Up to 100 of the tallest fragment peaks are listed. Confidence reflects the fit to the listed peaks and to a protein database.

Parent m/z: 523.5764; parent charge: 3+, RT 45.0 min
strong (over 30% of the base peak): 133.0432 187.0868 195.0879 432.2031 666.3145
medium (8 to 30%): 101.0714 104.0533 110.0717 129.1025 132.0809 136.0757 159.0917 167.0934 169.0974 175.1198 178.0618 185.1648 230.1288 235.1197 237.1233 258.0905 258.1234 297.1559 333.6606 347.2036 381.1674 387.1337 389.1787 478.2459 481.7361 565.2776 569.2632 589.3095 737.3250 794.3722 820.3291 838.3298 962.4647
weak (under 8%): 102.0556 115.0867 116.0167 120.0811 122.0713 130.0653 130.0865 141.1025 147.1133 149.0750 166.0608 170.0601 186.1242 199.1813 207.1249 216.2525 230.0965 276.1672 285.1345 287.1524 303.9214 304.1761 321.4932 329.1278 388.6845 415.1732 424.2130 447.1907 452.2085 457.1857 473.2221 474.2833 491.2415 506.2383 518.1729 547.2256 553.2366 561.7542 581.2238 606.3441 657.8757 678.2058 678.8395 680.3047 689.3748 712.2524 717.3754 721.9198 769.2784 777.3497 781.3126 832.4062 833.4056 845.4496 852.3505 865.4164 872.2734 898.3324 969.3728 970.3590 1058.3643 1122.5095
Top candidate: FRVADQDGDSMATR
Confidence: 0.99
PTMs: none
Elemental formula: C63H101N21O24S
Precursor error: +1.6 ppm
Share of listed intensity explained: 18%
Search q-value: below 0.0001
Residues whose order the peaks leave open: F1-R2, V3-A4
Peak identities: 101.0714 (immonium Q) | 104.0533 (immonium M) | 120.0811 (immonium F) | 175.1198 (y1) | 276.1672 (y2) | 287.1524 (b2-NH3) | 304.1761 (b2) | 347.2036 (y3) | 474.2833 (b4) | 478.2459 (y4) | 565.2776 (y5) | 589.3095 (b5) | 680.3047 (y6) | 689.3748 (a6) | 717.3754 (b6) | 737.3250 (y7) | 832.4062 (b7) | 833.4056 (b7 isotope) | 852.3505 (y8)
Another precursor seems to contribute: AWGHPC[Carbamidomethyl]EMC[Carbamidomethyl]PAQPHPC[Carbamidomethyl]R, charge 4, m/z 523.47; its peaks: 258.1234 (b2) | 432.2031 (y3) | 452.2085 (b4) | 569.2632 (y4) | 666.3145 (y5) | 794.3722 (y6) | 838.3298 (b7) | 865.4164 (y7) | 962.4647 (y8) | 969.3728 (b8)

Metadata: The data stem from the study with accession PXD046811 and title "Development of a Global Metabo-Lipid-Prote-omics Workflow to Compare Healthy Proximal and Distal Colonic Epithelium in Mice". The sample was taken from Mus musculus. Recorded for this sample: genotype: wild type; health: healthy. Peptides were produced with trypsin as the protease. Which instrument and fragmentation? Q Exactive HF-X and HCD.